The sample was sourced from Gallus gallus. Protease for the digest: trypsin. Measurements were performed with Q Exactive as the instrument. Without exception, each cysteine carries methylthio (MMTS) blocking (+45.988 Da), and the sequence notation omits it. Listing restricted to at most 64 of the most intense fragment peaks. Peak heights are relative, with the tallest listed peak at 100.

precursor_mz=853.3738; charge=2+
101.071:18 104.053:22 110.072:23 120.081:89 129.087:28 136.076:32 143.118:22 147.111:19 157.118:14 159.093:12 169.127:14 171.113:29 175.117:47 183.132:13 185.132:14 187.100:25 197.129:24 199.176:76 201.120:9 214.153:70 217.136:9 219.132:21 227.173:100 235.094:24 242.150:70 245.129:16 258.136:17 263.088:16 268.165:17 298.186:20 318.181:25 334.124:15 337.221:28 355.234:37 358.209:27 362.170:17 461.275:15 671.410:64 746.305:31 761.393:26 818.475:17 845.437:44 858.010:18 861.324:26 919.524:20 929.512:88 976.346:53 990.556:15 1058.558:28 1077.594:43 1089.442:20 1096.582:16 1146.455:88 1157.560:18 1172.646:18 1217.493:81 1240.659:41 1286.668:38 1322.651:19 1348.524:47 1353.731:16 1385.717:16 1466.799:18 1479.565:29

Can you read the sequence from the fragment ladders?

With a charge of 2+, the precursor at m/z 853.3738 amounts to 1704.733 Da as a neutral molecule.

y ladder, starting at 19.018 for water plus a proton, read from the C-terminus:
y1 175.117: +156.099 = R
y? 746.305: +571.188 = an unassigned stretch
y? 861.324: +115.019 = D
y? 976.346: +115.022 = D
y? 1089.442: +113.096 = L/I
y? 1146.455: +57.013 = G
y? 1217.493: +71.038 = A
y? 1348.524: +131.031 = M
y? 1479.565: +131.041 = M
Final y -> MH+: 226.18 = maybe L/I + L/I

Reading from the N-terminal end, the b series starts at a proton (1.007):
b2 227.173: +226.166 = maybe L/I + L/I
b3 358.209: +131.036 = M
b? 845.437: +487.228 = an unassigned stretch

Partial sequence: [226.166 Da]MMAGLDD[571.188 Da]R. Leu and Ile weigh the same, so both are written L.

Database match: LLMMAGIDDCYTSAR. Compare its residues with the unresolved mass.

226.166: LL, 226.168 by calculation
571.188: C(mmts)YTSA, 571.177 by calculation
Peptide mass: 1704.734 Da (calculated).

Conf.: high, 99%
Interpreted peaks: 104.05 -> immonium M | 136.08 -> immonium Y | 175.12 -> y1 | 227.17 -> b2 | 242.15 -> AGI internal | 334.12 -> MMA internal | 358.21 -> b3 | 746.31 -> y6 | 845.44 -> b8 | 861.32 -> y7 | 976.35 -> y8 | 1089.44 -> y9 | 1146.46 -> y10 | 1217.49 -> y11 | 1348.52 -> y12 | 1479.57 -> y13